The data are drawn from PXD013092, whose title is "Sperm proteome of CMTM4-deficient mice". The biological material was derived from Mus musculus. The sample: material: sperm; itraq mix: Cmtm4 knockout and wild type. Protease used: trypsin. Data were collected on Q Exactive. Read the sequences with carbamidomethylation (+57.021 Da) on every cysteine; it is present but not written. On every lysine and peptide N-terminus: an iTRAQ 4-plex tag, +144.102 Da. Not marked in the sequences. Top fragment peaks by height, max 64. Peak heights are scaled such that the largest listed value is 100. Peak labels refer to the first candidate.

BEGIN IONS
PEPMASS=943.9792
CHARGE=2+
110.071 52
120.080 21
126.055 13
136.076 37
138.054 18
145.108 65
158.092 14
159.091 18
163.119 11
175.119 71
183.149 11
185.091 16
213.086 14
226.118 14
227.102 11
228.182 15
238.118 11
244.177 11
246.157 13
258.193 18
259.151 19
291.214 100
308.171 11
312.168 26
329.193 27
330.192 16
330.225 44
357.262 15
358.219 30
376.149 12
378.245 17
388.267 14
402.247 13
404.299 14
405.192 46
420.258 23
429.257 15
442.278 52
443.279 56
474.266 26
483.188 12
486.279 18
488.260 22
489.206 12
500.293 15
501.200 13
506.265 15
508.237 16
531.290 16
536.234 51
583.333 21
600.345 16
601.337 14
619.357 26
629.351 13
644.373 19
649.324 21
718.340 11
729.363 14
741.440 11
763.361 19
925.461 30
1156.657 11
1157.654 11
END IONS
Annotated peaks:
y1 +K	291.21
y2 +E	420.26
y4 +AQ	619.36
b2 +ME	405.19
b3 +M	536.23
b4 +I	649.32
b5 +N	763.36
y2-H2O	402.25
y3-NH3	531.29
y4-H2O	601.34
a3	508.24
Imm-Y	136.08
tag ion	145.11
Peptide: MEMINVSGYVAQEK (high, 99%)
Precursor mass error: -4.4 ppm; Explained intensity: 31%; Cleavages seen: 7 of 13; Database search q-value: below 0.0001; Protein's organism: Mus musculus; Precursor neutral mass: 1885.944 Da